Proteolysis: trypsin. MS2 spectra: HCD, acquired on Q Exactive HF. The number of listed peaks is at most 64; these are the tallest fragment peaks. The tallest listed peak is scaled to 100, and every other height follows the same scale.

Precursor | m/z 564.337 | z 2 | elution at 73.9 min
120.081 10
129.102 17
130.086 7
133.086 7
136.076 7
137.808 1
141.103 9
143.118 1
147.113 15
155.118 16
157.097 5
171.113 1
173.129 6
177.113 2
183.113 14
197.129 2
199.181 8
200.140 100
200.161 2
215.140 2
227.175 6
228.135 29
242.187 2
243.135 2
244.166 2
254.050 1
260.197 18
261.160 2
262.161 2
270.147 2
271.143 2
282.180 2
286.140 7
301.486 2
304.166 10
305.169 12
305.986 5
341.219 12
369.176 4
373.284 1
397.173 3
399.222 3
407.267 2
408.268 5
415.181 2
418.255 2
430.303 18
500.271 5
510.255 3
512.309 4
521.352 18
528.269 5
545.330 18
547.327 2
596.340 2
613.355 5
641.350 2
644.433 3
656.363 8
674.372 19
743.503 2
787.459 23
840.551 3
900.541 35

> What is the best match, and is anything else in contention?
NILIEN(deam)GILK, 0.99

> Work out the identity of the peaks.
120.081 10 ?
129.102 17 y1-H2O+
130.086 7 y1-NH3+
133.086 7 ?
136.076 7 ?
137.808 1 ?
141.103 9 ?
143.118 1 int(GI-CO)
147.113 15 y1+
155.118 16 ?
157.097 5 ?
171.113 1 int(GI)
173.129 6 ?
177.113 2 ?
183.113 14 ?
197.129 2 ?
199.181 8 int(IL-CO)
200.140 100 a2+
200.161 2 ?
215.140 2 int(IE-CO)
227.175 6 int(IL)
228.135 29 b2+
242.187 2 y2-H2O+
243.135 2 int(IE)
244.166 2 ?
254.050 1 ?
260.197 18 y2+
261.160 2 ?
262.161 2 ?
270.147 2 ?
271.143 2 ?
282.180 2 ?
286.140 7 int(N(deam)GI)
301.486 2 ?
304.166 10 ?
305.169 12 ?
305.986 5 ?
341.219 12 b3+
369.176 4 ?
373.284 1 y3+
397.173 3 ?
399.222 3 int(N(deam)GIL)
407.267 2 ?
408.268 5 ?
415.181 2 int(IEN(deam)G)
418.255 2 ?
430.303 18 y4+
500.271 5 ?
510.255 3 ?
512.309 4 ?
521.352 18 ?
528.269 5 ?
545.330 18 y5+
547.327 2 ?
596.340 2 ?
613.355 5 ?
641.350 2 ?
644.433 3 ?
656.363 8 y6-H2O+
674.372 19 y6+
743.503 2 ?
787.459 23 y7+
840.551 3 ?
900.541 35 y8+

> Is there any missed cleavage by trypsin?
It has none.

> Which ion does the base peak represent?
Peak at m/z 200.140, assigned a2+: the first 2 residues (NI), charge 1+, minus CO.

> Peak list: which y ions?
y1, y2, y3, y4, y5, y6, y7 and y8.

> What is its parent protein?
Regulatory protease, U62 family (CD630_28670, Q183V5), residues 303 to 312.